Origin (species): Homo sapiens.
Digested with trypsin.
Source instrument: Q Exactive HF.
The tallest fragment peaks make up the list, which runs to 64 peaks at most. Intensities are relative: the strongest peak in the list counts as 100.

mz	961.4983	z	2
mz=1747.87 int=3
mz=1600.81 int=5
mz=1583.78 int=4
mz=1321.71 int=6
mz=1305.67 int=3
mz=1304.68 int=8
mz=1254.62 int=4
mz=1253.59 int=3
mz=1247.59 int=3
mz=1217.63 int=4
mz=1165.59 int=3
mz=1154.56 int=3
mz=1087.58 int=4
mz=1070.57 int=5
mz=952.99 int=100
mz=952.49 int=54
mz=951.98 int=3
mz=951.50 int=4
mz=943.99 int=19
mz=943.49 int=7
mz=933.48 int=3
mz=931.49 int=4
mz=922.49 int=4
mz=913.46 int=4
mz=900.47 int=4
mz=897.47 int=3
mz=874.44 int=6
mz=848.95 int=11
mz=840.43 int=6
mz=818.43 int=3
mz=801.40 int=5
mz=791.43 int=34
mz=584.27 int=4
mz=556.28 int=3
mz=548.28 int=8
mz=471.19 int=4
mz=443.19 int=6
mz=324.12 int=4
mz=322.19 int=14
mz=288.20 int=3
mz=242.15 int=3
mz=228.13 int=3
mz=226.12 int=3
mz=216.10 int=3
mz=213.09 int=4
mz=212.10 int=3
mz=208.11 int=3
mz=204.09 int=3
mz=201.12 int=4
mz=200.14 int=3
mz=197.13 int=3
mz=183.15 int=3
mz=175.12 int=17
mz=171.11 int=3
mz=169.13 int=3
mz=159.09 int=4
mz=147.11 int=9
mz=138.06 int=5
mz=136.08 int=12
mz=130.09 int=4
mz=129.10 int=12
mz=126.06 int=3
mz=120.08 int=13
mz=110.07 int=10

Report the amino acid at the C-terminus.
Residue: arginine (R).

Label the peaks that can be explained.
175.12 → y1 +R
322.19 → y2 +F
548.28 → y4 +PE
818.43 → y7 +GGR
1321.71 → y12
791.43 → y14 2+ +FI
848.95 → y15 2+ +D
897.47 → y16 2+ +P
226.12 → b2 +QP
1600.81 → b15
1747.87 → b16 +F
874.44 → b16 2+
801.40 → y7-NH3
900.47 → y8-NH3
1070.57 → y10-NH3
1217.63 → y11-NH3
1304.68 → y12-NH3
840.43 → y15-NH3 2+
208.11 → b2-H2O
324.12 → b3-NH3
471.19 → b4-NH3
584.27 → b5-NH3
1583.78 → b15-NH3
952.49 → parent-H2O 2+
952.99 → parent-NH3 2+
171.11 → int(GL)
201.12 → int(IS)
213.09 → int(PD)
120.08 → immonium F

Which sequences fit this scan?
  QPDFISFGLVGGRPEFR - 99%

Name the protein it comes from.
Basement membrane-specific heparan sulfate proteoglycan core protein (HSPG2, P98160), residues 3720 to 3736.

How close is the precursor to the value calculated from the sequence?
Computed m/z 961.4996, giving -1.3 ppm error.

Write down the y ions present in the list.
y1, y2, y4, y7, y12, y14, y15 and y16.

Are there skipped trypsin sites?
No missed sites.